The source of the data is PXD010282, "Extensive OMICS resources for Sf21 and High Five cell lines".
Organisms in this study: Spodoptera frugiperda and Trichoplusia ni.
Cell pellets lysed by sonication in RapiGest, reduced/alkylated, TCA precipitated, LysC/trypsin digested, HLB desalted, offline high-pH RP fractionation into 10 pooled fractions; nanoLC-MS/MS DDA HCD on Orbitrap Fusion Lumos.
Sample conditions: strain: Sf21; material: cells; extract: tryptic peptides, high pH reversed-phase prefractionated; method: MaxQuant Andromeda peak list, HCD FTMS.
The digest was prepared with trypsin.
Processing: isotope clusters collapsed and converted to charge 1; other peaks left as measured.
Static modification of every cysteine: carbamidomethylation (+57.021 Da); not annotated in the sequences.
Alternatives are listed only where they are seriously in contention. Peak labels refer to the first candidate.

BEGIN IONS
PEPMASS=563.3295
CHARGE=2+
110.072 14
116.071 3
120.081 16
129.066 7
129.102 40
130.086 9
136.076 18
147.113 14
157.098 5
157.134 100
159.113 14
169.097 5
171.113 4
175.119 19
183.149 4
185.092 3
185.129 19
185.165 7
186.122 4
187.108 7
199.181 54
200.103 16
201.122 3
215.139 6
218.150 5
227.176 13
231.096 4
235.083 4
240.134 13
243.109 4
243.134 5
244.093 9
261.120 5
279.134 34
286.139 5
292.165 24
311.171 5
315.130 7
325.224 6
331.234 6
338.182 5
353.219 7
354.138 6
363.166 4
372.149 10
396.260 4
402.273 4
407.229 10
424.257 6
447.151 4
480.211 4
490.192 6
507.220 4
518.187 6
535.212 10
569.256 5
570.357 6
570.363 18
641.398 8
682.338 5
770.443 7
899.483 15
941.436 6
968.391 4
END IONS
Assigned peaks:
147.113,y(1)+
218.150,y(2)+
331.234,y(3)+
402.273,y(4)+
570.363,y(6)+
641.398,y(7)+
770.443,y(8)+
899.483,y(9)+
227.176,b(2)+
129.102,y(1)-H2O+
130.086,y(1)-NH3+
201.122,y(2)-NH3+
199.181,a(2)+
240.134,int(APA)
311.171,int(APAA)
353.219,int(PAAI)
424.257,int(PAAIA)
Leading candidate: IIEEAPAAIAK
Assignment confidence: 0.99
PTMs: none
Elemental formula: C51H88N12O16
Calculated mass: 1124.6441 Da
Precursor mass error: +0.3 ppm
Share of listed intensity explained: 32%
Bond coverage: 8 of 10
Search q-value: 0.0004
Observed mass: 1124.644 Da
Residues the ladder does not order: P6-A7